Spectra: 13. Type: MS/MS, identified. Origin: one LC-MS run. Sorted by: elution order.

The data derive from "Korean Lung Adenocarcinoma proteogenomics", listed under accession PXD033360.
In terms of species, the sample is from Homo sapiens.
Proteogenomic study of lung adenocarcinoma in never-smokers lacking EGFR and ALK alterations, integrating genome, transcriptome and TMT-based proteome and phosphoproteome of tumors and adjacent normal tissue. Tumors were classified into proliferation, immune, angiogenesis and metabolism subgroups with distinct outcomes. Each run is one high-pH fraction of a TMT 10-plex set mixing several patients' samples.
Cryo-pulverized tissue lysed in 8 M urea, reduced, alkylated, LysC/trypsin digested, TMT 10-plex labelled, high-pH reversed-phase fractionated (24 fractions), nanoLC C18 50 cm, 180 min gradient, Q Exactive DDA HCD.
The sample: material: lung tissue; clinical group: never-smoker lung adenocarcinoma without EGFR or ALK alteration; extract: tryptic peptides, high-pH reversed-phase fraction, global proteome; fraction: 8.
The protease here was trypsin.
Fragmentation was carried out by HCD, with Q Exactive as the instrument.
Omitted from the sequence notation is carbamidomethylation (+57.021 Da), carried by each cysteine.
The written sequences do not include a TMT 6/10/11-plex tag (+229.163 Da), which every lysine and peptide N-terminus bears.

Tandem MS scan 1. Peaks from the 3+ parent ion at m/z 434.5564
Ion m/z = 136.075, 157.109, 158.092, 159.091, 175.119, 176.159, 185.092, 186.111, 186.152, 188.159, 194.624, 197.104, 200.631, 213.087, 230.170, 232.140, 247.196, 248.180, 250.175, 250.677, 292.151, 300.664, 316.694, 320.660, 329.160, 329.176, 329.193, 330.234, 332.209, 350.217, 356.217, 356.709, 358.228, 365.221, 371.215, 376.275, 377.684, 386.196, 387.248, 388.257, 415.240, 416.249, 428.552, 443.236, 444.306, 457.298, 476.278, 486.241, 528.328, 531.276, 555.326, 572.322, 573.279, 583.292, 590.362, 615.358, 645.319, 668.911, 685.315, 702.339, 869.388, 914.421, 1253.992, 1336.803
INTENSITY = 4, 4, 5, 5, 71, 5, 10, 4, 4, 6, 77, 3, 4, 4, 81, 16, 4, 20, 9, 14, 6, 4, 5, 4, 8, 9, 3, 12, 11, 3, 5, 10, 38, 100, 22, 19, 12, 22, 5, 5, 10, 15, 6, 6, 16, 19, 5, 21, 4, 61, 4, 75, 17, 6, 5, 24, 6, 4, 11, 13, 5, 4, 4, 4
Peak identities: 157.109 is y1-H2O, 158.092 is y1-NH3, 159.091 is immonium W, 175.119 is y1, 186.111 is y3-NH3²⁺, 194.624 is y3²⁺, 230.170 is tag ion, 292.151 is y5-NH3²⁺, 300.664 is y5²⁺, 320.660 is y6-NH3²⁺, 329.176 is y6²⁺, 371.215 is y3-NH3, 377.684 is y7-NH3²⁺, 386.196 is y7²⁺, 388.257 is a1, 416.249 is b1, 428.552 is precursor-H2O³⁺, 486.241 is y4-NH3, 531.276 is b2, 583.292 is y5-NH3, 645.319 is b3, 685.315 is b4-NH3, 702.339 is b4, 869.388 is y8-NH3, 914.421 is b6
Possible sequences: {"WDNGPDGRR": 0.99}
Calculated monoisotopic mass: 1300.6475 Da; Error: -0.1 ppm; Matched intensity: 48%; Bond coverage: 6 of 8; Protein: Tubulin--tyrosine ligase-like protein 12 (TTLL12, Q14166); Residues: 589-597; Taxon: Homo sapiens

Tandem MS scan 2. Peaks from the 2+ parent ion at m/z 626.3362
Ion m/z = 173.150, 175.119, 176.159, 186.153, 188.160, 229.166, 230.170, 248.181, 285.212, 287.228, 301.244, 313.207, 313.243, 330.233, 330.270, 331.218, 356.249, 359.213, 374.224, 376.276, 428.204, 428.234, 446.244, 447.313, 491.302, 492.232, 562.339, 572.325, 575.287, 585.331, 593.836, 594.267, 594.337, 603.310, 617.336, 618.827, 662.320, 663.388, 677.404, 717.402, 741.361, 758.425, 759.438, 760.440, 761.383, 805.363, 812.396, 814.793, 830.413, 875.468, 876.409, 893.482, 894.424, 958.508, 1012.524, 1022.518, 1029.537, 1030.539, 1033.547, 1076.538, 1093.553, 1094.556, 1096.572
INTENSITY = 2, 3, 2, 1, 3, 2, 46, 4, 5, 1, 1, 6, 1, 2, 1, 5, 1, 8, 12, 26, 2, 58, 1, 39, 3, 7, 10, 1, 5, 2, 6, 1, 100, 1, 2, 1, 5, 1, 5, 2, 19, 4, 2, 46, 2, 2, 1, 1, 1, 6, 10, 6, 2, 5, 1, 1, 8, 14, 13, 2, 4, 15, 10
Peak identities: 230.170 is tag ion, 376.276 is y1, 428.234 is b2-CH4SO, 447.313 is y2, 492.232 is b2, 562.339 is y3, 594.337 is precursor-CH4SO²⁺, 617.336 is precursor-H2O²⁺, 663.388 is y4, 741.361 is b5-CH4SO, 760.440 is y5, 805.363 is b5, 812.396 is b6-CH4SO, 875.468 is y6
Possible sequences: {"M[+15.9949]DPTDAK": 0.99}
Calculated monoisotopic mass: 1250.6582 Da; Error: -0.3 ppm; Matched intensity: 65%; Bond coverage: 6 of 6; Protein: Hsp90 co-chaperone Cdc37 (CDC37, Q16543); Residues: 324-330; Taxon: Homo sapiens

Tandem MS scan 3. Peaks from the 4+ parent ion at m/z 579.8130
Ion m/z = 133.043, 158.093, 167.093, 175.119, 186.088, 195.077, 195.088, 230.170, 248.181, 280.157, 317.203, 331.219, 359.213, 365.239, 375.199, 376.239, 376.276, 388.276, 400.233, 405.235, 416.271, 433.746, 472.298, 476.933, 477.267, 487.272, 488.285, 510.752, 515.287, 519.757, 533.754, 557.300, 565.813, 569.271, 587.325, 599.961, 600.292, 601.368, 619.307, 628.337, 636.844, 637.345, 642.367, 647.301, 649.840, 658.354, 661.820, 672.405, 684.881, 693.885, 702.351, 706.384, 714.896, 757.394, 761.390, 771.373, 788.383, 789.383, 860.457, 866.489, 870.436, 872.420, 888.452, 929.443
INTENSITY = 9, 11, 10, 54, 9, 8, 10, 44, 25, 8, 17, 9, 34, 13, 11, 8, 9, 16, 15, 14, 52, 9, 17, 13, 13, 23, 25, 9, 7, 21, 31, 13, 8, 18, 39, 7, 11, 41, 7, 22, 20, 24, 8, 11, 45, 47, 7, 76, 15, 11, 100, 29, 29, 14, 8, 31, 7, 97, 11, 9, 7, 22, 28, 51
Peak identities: 158.093 is y1-NH3, 175.119 is y1, 186.088 is int GQ, 230.170 is tag ion, 331.219 is a1, 359.213 is b1, 400.233 is y3, 472.298 is b2, 476.933 is y12³⁺, 477.267 is y12³⁺ iso1, 515.287 is y8²⁺, 557.300 is y9-NH3²⁺, 565.813 is y9²⁺, 587.325 is b3, 649.840 is y11-NH3²⁺, 658.354 is y11²⁺, 702.351 is b4, 706.384 is y12-NH3²⁺, 714.896 is y12²⁺, 761.390 is a5, 771.373 is b5-H2O, 789.383 is b5, 860.457 is a6, 870.436 is b6-H2O, 888.452 is b6
Possible sequences: {"EIDDSVLGQTGPYRRPQR": 0.99}
Calculated monoisotopic mass: 2315.2185 Da; Error: +1.9 ppm; Matched intensity: 50%; Bond coverage: 11 of 17; Protein: Mitochondrial import inner membrane translocase subunit TIM44 (TIMM44, O43615); Residues: 189-206; Taxon: Homo sapiens
Likely also present: SVPEDDGHALLAER, charge 3, m/z 579.97; its peaks: 375.199 is y3, 416.271 is b2, 488.285 is y4, 601.368 is y5, 642.367 is b4, 672.405 is y6, 757.394 is b5, 866.489 is y8, 872.420 is b6, 929.443 is b7

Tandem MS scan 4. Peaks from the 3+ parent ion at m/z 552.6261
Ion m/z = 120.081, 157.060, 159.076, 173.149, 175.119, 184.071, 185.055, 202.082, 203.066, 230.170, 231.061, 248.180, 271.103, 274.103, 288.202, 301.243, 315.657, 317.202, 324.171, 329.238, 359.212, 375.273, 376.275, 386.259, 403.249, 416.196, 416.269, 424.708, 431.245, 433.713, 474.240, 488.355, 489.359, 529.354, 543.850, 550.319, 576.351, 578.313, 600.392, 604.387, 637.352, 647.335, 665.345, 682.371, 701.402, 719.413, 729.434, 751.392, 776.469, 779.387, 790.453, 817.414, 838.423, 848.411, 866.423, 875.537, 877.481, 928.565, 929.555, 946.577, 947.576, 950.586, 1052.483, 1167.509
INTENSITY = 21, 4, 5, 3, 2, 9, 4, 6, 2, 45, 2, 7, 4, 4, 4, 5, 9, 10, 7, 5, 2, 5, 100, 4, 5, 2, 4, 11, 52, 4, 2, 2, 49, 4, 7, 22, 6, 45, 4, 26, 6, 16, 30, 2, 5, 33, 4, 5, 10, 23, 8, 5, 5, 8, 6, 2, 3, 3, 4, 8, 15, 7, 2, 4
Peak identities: 120.081 is immonium F, 159.076 is int SA, 184.071 is int SN-H2O, 202.082 is int SN, 203.066 is int DD-CO, 230.170 is tag ion, 231.061 is int DD, 274.103 is int SAD, 317.202 is b1, 376.275 is y1, 403.249 is a2, 431.245 is b2, 489.359 is y2, 550.319 is a3, 578.313 is b3, 604.387 is y3, 637.352 is a4, 647.335 is b4-H2O, 665.345 is b4, 701.402 is y4-H2O, 719.413 is y4, 751.392 is a5, 779.387 is b5, 790.453 is y5, 838.423 is a6, 848.411 is b6-H2O, 866.423 is b6, 877.481 is y6, 1052.483 is b8, 1167.509 is b9
Possible sequences: {"SNFSNSADDIK": 0.99}
Calculated monoisotopic mass: 1654.8568 Da; Error: -0.2 ppm; Matched intensity: 77%; Bond coverage: 10 of 10; Protein: Chromobox protein homolog 5 (CBX5, P45973); Residues: 92-102; Taxon: Homo sapiens

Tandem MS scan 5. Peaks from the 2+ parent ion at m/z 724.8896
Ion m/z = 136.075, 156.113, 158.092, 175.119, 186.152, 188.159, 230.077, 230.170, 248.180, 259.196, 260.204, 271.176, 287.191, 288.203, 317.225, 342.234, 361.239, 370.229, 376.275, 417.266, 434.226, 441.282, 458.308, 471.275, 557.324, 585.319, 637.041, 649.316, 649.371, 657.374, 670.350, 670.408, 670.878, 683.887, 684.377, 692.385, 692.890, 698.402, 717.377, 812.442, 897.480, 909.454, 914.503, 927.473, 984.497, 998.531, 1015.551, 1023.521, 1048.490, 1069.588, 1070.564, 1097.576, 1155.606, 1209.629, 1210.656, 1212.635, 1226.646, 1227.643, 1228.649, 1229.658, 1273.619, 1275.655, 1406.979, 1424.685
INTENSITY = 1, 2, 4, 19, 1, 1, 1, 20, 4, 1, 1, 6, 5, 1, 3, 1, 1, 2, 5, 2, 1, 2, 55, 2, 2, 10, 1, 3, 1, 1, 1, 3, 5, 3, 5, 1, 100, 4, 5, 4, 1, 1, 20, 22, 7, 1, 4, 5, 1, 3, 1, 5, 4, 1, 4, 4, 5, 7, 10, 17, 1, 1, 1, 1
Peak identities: 158.092 is y1-NH3, 175.119 is y1, 230.170 is tag ion, 259.196 is a1, 271.176 is y2-NH3, 287.191 is b1, 288.203 is y2, 370.229 is b2-CH4SO, 434.226 is b2, 441.282 is y4-NH3, 458.308 is y4, 471.275 is b3-CH4SO, 585.319 is b4-CH4SO, 649.316 is b4, 670.350 is y6-NH3, 692.890 is precursor-CH4SO²⁺, 698.402 is b5-CH4SO, 812.442 is b6-CH4SO, 897.480 is y8-NH3, 914.503 is y8, 927.473 is b7-CH4SO, 984.497 is b8-CH4SO, 998.531 is y9-NH3, 1015.551 is y9, 1048.490 is b8, 1097.576 is b9-CH4SO, 1210.656 is b10-CH4SO
Possible sequences: {"GM[+15.9949]TNINDGLLR": 0.99}
Calculated monoisotopic mass: 1447.7656 Da; Error: -0.7 ppm; Matched intensity: 72%; Bond coverage: 8 of 10; Protein: Inter-alpha-trypsin inhibitor heavy chain H3 (ITIH3, Q06033); Residues: 358-368; Taxon: Homo sapiens

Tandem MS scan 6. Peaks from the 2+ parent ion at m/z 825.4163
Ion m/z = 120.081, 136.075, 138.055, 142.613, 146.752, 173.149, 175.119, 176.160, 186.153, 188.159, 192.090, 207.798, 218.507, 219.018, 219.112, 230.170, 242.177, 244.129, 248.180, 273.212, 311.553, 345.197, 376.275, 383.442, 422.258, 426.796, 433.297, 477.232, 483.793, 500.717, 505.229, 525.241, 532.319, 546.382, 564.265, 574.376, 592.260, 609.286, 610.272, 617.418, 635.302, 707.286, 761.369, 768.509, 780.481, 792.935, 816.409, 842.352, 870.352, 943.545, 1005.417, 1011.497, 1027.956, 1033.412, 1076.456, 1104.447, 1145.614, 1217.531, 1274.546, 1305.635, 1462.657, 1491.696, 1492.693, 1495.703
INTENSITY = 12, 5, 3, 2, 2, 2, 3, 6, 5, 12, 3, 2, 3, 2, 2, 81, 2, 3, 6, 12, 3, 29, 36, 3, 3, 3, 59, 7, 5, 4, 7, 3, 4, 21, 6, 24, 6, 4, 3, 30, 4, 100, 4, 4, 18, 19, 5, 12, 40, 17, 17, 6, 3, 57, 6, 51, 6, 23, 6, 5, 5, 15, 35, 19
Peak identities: 136.075 is immonium Y, 230.170 is tag ion, 345.197 is b1, 376.275 is y1, 433.297 is y2, 477.232 is a2, 505.229 is b2, 546.382 is y3, 564.265 is a3, 592.260 is b3, 617.418 is y4, 707.286 is b4, 780.481 is y5, 816.409 is precursor-H2O²⁺, 842.352 is a5, 870.352 is b5, 943.545 is y6, 1005.417 is a6, 1033.412 is b6, 1076.456 is a7, 1104.447 is b7, 1145.614 is y8, 1217.531 is b8, 1274.546 is b9, 1305.635 is y9
Possible sequences: {"DCSDYYAIGK": 0.99}
Calculated monoisotopic mass: 1648.8173 Da; Error: +0.5 ppm; Matched intensity: 72%; Bond coverage: 9 of 9; Protein: Fibroleukin (FGL2, Q14314); Residues: 212-221; Taxon: Homo sapiens

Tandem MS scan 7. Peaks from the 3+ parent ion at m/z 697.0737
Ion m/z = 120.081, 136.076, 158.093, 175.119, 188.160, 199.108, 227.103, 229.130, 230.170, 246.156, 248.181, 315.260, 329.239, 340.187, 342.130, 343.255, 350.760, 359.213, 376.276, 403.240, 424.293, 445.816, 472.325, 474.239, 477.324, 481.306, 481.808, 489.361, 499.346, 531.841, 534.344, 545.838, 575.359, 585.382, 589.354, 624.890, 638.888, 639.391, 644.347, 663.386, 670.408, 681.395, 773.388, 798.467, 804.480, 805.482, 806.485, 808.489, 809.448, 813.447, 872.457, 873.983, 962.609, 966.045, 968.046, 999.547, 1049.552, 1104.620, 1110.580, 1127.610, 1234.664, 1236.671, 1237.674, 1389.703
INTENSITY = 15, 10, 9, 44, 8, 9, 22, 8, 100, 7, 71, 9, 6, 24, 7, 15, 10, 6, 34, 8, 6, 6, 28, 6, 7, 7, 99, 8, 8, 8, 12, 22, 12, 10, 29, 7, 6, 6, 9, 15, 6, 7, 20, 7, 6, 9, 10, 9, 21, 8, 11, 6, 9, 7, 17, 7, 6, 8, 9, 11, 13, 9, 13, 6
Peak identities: 120.081 is immonium F, 158.093 is y1-NH3, 175.119 is y1, 199.108 is int PE-CO, 227.103 is int PE, 229.130 is y2-NH3, 230.170 is tag ion, 246.156 is y2, 315.260 is a1, 340.187 is int PEI, 342.130 is int DPE, 343.255 is b1, 350.760 is b2²⁺, 424.293 is b3²⁺, 472.325 is y4, 481.808 is b4²⁺, 545.838 is b5²⁺, 589.354 is b6²⁺, 638.888 is b7²⁺, 639.391 is b7²⁺ iso1, 681.395 is y6-NH3, 809.448 is b10²⁺, 813.447 is y7, 873.983 is y13²⁺, 962.609 is b4, 999.547 is y9, 1110.580 is y10-NH3, 1127.610 is y10, 1389.703 is y12
Possible sequences: {"IKFDQSVDPEIIAR": 0.99}
Calculated monoisotopic mass: 2088.1985 Da; Error: +0.4 ppm; Matched intensity: 58%; Bond coverage: 10 of 13; Protein: ATP-dependent zinc metalloprotease YME1L1 (YME1L1, Q96TA2); Residues: 523-536; Taxon: Homo sapiens

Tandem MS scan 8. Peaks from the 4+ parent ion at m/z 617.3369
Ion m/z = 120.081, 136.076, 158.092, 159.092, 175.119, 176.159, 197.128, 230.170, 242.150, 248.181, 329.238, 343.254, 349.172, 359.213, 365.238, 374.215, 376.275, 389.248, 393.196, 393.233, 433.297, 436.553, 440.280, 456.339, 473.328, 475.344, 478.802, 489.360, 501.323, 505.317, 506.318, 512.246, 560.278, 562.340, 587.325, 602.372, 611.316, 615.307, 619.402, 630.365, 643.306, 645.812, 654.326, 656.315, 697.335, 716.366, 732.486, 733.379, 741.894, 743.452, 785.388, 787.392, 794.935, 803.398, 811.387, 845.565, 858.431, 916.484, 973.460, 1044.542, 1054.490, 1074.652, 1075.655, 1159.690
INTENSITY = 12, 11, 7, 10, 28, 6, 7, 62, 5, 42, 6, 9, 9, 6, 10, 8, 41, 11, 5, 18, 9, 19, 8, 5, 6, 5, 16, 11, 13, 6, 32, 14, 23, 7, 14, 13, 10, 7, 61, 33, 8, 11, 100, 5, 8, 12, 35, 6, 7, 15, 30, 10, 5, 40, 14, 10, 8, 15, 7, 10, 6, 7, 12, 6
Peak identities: 136.076 is immonium Y, 158.092 is y1-NH3, 175.119 is y1, 230.170 is tag ion, 349.172 is y6²⁺, 365.238 is a1, 374.215 is y3, 393.233 is b1, 436.553 is y11³⁺, 506.318 is b2, 512.246 is int PREE, 560.278 is y5, 611.316 is int PREEV, 619.402 is b3, 645.812 is y11-NH3²⁺, 654.326 is y11²⁺, 697.335 is y6, 732.486 is b4, 811.387 is y15²⁺, 845.565 is b5, 1054.490 is y9, 1159.690 is b9
Possible sequences: {"YLLLLAAGDPREEVHGEAQR": 0.99}
Calculated monoisotopic mass: 2465.3230 Da; Error: -1.8 ppm; Matched intensity: 49%; Bond coverage: 11 of 19; Protein: Proteasome adapter and scaffold protein ECM29 (ECPAS, Q5VYK3); Residues: 517-536; Taxon: Homo sapiens

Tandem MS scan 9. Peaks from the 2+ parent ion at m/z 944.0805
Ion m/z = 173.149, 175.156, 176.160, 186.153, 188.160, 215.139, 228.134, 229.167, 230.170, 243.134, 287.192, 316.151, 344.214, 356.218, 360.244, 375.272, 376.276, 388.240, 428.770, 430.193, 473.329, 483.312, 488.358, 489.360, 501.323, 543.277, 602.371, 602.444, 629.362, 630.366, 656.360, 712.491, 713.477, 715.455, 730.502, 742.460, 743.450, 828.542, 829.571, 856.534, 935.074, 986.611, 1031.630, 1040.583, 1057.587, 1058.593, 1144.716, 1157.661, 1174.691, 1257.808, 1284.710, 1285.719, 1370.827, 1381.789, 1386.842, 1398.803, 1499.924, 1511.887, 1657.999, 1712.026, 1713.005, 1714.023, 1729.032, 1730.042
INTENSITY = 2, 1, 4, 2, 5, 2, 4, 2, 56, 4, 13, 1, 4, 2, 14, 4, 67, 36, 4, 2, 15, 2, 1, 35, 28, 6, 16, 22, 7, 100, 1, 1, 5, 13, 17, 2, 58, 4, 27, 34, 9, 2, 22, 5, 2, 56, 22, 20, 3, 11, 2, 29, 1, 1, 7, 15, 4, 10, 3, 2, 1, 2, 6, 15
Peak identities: 215.139 is int TI, 228.134 is int VQ, 230.170 is tag ion, 243.134 is int IE, 287.192 is b1, 316.151 is int LSD, 356.218 is int IEI, 360.244 is a2, 376.276 is y1, 388.240 is b2, 430.193 is int SDVQ, 473.329 is a3, 483.312 is b3-H2O, 489.360 is y2, 501.323 is b3, 602.371 is a4, 602.444 is y3, 630.366 is b4, 712.491 is y4-H2O, 713.477 is y4-NH3, 715.455 is a5, 730.502 is y4, 743.450 is b5, 828.542 is a6, 829.571 is y5, 856.534 is b6, 935.074 is precursor-H2O²⁺, 1031.630 is y7, 1040.583 is b8-H2O, 1058.593 is b8, 1144.716 is y8, 1157.661 is b9, 1257.808 is y9, 1285.719 is b10, 1381.789 is b11-NH3, 1386.842 is y10, 1398.803 is b11, 1499.924 is y11, 1511.887 is b12
Possible sequences: {"GTIEILSDVQLIK": 0.99}
Calculated monoisotopic mass: 1886.1494 Da; Error: -1.6 ppm; Matched intensity: 91%; Bond coverage: 11 of 12

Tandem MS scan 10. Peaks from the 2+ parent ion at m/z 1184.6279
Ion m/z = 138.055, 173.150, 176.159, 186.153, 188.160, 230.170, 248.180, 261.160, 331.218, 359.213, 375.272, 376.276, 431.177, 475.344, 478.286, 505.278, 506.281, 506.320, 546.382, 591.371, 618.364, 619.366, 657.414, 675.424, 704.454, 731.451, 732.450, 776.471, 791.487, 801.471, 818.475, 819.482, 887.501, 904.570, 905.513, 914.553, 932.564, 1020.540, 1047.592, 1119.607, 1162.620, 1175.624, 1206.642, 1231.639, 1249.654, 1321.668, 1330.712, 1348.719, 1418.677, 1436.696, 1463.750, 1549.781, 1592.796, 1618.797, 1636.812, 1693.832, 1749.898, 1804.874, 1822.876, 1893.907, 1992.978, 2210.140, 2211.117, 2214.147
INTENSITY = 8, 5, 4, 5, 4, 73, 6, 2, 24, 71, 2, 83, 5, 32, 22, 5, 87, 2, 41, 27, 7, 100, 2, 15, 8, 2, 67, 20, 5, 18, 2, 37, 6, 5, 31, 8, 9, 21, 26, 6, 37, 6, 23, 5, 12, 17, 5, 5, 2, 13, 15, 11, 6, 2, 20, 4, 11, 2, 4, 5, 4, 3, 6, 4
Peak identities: 230.170 is tag ion, 261.160 is int FL, 331.218 is a1, 359.213 is b1, 376.276 is y1, 431.177 is int SLDD, 475.344 is y2, 478.286 is a2, 506.281 is b2, 546.382 is y3, 591.371 is a3, 619.366 is b3, 657.414 is y4-H2O, 675.424 is y4, 704.454 is a4, 732.450 is b4, 776.471 is y5, 791.487 is a5, 801.471 is b5-H2O, 819.482 is b5, 887.501 is y6-H2O, 904.570 is a6, 905.513 is y6, 914.553 is b6-H2O, 932.564 is b6, 1020.540 is y7, 1047.592 is b7, 1119.607 is y8, 1162.620 is b8, 1175.624 is precursor-H2O²⁺, 1206.642 is y9, 1231.639 is b9-H2O, 1249.654 is b9, 1321.668 is y10, 1330.712 is b10-H2O, 1348.719 is b10, 1418.677 is y11-H2O, 1436.696 is y11, 1463.750 is b11, 1549.781 is y12, 1592.796 is b12, 1618.797 is y13-H2O, 1636.812 is y13, 1693.832 is b13, 1749.898 is y14, 1804.874 is b14-H2O, 1822.876 is b14, 1893.907 is b15, 1992.978 is b16
Possible sequences: {"EFLLSLDDSVDETEAVK": 0.99}
Calculated monoisotopic mass: 2367.2463 Da; Error: -2.1 ppm; Matched intensity: 94%; Bond coverage: 16 of 16; Protein: Serrate RNA effector molecule homolog (SRRT, Q9BXP5); Residues: 154-170; Taxon: Homo sapiens

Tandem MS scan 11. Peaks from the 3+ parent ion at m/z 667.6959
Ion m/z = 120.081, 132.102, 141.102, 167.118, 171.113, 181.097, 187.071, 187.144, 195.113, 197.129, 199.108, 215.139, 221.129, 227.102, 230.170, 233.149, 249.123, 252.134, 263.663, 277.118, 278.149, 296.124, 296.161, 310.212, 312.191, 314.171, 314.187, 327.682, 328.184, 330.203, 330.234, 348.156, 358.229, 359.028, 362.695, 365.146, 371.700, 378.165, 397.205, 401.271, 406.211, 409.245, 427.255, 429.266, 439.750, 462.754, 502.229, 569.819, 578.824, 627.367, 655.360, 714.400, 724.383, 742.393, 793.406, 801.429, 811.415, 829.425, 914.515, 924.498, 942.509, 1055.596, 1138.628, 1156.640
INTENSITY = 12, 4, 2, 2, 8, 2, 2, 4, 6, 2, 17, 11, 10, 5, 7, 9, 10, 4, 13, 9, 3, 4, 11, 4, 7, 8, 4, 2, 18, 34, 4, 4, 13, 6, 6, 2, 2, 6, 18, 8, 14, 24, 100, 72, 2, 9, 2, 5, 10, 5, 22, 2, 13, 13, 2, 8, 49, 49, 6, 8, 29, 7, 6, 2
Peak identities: 120.081 is immonium F, 132.102 is y1, 167.118 is int PP-CO, 171.113 is int PT-CO, 181.097 is int PT-H2O, 195.113 is int PP, 199.108 is int PT, 215.139 is y2-H2O, 221.129 is int TF-CO, 227.102 is int PE, 230.170 is tag ion, 233.149 is y2, 249.123 is int TF, 277.118 is int FE, 278.149 is int PPT-H2O, 296.161 is int PPT, 312.191 is y3-H2O, 330.203 is y3, 330.234 is a2, 348.156 is int FEA, 358.229 is b2, 378.165 is int TFE, 401.271 is a3, 409.245 is y4-H2O, 427.255 is y4, 429.266 is b3, 627.367 is a5, 655.360 is b5, 714.400 is a6, 724.383 is b6-H2O, 742.393 is b6, 801.429 is a7, 811.415 is b7-H2O, 829.425 is b7, 914.515 is a8, 924.498 is b8-H2O, 942.509 is b8, 1055.596 is b9, 1138.628 is b10-H2O, 1156.640 is b10
Possible sequences: {"GAAPESSLITFEAAPPTL": 0.99}
Calculated monoisotopic mass: 2000.0669 Da; Error: -0.5 ppm; Matched intensity: 81%; Bond coverage: 12 of 17; Protein: Transmembrane protein 115 (TMEM115, Q12893); Residues: 334-351; Taxon: Homo sapiens

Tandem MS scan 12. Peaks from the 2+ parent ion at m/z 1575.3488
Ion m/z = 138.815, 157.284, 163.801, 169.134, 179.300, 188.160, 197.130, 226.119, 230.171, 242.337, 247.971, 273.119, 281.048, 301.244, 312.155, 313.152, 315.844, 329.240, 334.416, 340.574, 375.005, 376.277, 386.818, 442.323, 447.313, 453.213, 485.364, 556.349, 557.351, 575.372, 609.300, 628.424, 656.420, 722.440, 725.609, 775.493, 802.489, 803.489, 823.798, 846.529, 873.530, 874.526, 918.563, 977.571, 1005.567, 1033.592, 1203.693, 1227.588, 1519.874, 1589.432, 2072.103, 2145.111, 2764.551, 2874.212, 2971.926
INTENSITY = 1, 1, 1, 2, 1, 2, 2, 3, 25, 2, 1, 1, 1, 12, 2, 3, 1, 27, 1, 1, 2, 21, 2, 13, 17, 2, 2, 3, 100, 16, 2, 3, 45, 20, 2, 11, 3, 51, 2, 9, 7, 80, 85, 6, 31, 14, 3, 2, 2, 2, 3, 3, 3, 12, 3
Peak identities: 169.134 is int PV-CO, 197.130 is int PV, 226.119 is int PQ, 230.171 is tag ion, 273.119 is int QSG, 301.244 is a1, 312.155 is int VDP, 313.152 is int PQS, 329.240 is b1, 376.277 is y1, 442.323 is b2, 447.313 is y2, 557.351 is b3, 575.372 is y3, 628.424 is a4, 656.420 is b4, 722.440 is y4, 775.493 is a5, 803.489 is b5, 846.529 is a6, 874.526 is b6, 918.563 is y6, 977.571 is a7, 1005.567 is b7, 1033.592 is y7, 1203.693 is y9
Possible sequences: {"VIDVFAMPQSGTGVSVEAVDPVFQAK": 0.99}
Calculated monoisotopic mass: 3148.6884 Da; Error: -1.7 ppm; Matched intensity: 89%; Bond coverage: 14 of 25; Protein: 26S proteasome non-ATPase regulatory subunit 14 (PSMD14, O00487); Residues: 69-94; Taxon: Homo sapiens

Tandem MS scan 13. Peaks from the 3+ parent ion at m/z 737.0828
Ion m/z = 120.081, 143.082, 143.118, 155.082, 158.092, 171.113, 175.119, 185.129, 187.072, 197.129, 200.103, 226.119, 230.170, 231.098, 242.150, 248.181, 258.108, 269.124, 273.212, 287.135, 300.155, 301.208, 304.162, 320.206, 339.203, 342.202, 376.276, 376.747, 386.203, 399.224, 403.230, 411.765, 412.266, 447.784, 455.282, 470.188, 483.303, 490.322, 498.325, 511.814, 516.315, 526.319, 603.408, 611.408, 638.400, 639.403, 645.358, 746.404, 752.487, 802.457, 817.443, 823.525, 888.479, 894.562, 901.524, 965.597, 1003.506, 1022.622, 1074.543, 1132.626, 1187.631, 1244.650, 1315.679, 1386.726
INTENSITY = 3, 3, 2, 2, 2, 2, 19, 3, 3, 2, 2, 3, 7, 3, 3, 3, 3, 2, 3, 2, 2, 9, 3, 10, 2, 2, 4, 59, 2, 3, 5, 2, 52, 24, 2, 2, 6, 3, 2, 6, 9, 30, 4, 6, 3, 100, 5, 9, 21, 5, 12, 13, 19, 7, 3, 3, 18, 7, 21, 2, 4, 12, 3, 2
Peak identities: 143.082 is int AA, 143.118 is int GL-CO, 155.082 is int PG, 158.092 is y1-NH3, 171.113 is int GL, 175.119 is y1, 185.129 is int AL, 187.072 is int AD, 200.103 is int AAG, 226.119 is int PGA, 230.170 is tag ion, 231.098 is int TE, 242.150 is int GAL, 258.108 is int ADA, 273.212 is a1, 287.135 is y2-NH3, 300.155 is int LAD, 301.208 is b1, 304.162 is y2, 339.203 is int PGAL, 342.202 is int EIV, 386.203 is y3-NH3, 403.230 is y3, 455.282 is b3, 498.325 is a4, 516.315 is y4, 526.319 is b4, 611.408 is a5, 639.403 is b5, 645.358 is y5, 746.404 is y6, 752.487 is b6, 817.443 is y7, 823.525 is b7, 888.479 is y8, 894.562 is b8, 965.597 is b9, 1003.506 is y9, 1022.622 is b10, 1074.543 is y10, 1187.631 is y11, 1244.650 is y12, 1315.679 is y13, 1386.726 is y14
Possible sequences: {"APGALLAAAGLADAATEIVER": 0.99}
Calculated monoisotopic mass: 2208.2317 Da; Error: -2.3 ppm; Matched intensity: 67%; Bond coverage: 19 of 20; Protein: Vacuolar protein sorting-associated protein 51 homolog (VPS51, Q9UID3); Residues: 381-401; Taxon: Homo sapiens